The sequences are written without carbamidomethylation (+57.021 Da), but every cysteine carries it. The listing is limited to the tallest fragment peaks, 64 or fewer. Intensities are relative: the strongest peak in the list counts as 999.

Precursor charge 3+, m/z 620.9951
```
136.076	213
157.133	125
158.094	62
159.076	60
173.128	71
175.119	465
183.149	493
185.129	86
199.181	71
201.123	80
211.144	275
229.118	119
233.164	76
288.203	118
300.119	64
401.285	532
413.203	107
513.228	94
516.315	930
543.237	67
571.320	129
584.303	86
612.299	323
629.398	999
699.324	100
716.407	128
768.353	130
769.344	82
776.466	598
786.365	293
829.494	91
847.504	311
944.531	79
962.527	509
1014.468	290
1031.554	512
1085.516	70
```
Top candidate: (+26)-KNDEVSSLDAFLDLIR
Confidence: 85%
Other possibilities: something unlisted, 15%
Monoisotopic mass: 1859.9629 Da
Mass error: +0.3 ppm
Explained intensity: 73%
Bonds covered: 12 of 15
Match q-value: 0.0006
From protein: Excitatory amino acid transporter 2 (Slc1a2, P43006)
Position in protein: 158-173
Order not shown by the fragments: K1-E4
Peak assignments: y1-17 (158.094); int SL-28 (173.128); y1 (175.119); int SL (201.123); int EV (229.118); y2 (288.203); y3 (401.285); b4 (513.228); y4 (516.315); a5 (584.303); b5 (612.299); y5 (629.398); b6 (699.324); b7-18 (768.353); b7-17 (769.344); y6 (776.466); b7 (786.365); y7-18 (829.494); y7 (847.504); y8-18 (944.531); y8 (962.527); b9 (1014.468); b10 (1085.516)

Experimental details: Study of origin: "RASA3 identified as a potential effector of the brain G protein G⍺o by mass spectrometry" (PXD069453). The sample derives from Mus musculus. Recorded for this sample: material: whole brain lysate immunoprecipitate; treatment: anti-Gαo IP, GTPγS; dose: 100 µM nucleotide; extract: gel plug in-gel tryptic digest. Digestion protease: trypsin. Spectrometer: Q Exactive Plus.